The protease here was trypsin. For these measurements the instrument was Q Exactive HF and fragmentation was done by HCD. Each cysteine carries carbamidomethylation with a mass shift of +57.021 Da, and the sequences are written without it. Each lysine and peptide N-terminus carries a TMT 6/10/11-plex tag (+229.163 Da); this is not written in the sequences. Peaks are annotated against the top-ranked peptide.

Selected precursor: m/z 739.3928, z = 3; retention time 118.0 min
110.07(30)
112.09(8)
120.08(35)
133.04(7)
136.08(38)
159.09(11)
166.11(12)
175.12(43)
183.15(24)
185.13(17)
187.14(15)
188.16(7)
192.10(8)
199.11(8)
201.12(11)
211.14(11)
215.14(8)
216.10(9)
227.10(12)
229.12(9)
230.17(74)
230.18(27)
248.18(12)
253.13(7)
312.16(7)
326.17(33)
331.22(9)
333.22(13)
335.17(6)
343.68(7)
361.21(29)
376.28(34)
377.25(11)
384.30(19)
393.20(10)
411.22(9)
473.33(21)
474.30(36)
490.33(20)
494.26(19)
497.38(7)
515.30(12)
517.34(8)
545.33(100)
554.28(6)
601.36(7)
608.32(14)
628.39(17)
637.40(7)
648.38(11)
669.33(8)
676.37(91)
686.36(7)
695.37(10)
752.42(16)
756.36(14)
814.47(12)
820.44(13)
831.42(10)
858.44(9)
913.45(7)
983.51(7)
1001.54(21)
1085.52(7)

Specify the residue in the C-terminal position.
Arginine [R].

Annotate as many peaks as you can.
112.09 [R-NH3 immonium], 166.11 [y2^2], 175.12 [y1], 230.17 [whole tag], 326.17 [PID internal], 331.22 [y2], 333.22 [a1], 335.17 [y5-NH3^2], 343.68 [y5^2], 361.21 [b1], 474.30 [b2], 494.26 [y8^2], 517.34 [a3], 545.33 [b3], 554.28 [PIDLD internal], 608.32 [y10^2], 648.38 [a4], 669.33 [y5-NH3], 676.37 [b4], 686.36 [y5], 756.36 [y6-NH3], 1001.54 [b7], 1085.52 [y9-NH3]

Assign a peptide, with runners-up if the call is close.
{"MLAMPIDLDTLSPEERR": "99%"}